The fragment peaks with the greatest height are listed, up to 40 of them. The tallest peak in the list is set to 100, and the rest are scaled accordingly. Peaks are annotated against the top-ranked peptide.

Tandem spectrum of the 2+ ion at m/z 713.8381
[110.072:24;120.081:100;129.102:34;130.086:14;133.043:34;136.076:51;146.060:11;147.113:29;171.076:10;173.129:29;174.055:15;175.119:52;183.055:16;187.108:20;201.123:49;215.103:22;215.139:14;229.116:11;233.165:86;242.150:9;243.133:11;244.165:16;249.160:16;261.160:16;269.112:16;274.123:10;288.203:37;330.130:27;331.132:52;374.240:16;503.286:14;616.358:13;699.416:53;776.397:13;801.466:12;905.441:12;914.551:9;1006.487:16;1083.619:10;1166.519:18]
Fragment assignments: imm F = 120.081; y1-H2O = 129.102; y1-NH3 = 130.086; imm C(cam) = 133.043; y1 = 147.113; a2 = 233.165; b2 = 261.160; y3 = 374.240; y4 = 503.286; y6 = 776.397; y7 = 905.441; y8 = 1006.487; y9 = 1166.519
Candidates, best first:
1) FIC[Carbamidomethyl]TEC[Carbamidomethyl]LENLK	99%
Precursor mass error: -1.1 ppm
Explained intensity: 40%
Bond coverage: 7 of 10
Neutral mass: 1425.662 Da

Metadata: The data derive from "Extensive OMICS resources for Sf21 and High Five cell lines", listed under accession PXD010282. The study covers Spodoptera frugiperda and Trichoplusia ni. Recorded for this sample: strain: Sf21; material: cells; extract: tryptic peptides, high pH reversed-phase prefractionated; method: MaxQuant Andromeda peak list, HCD FTMS. The peptides result from digestion with trypsin. Fragments with a clear isotope pattern were recalculated as singly charged ions.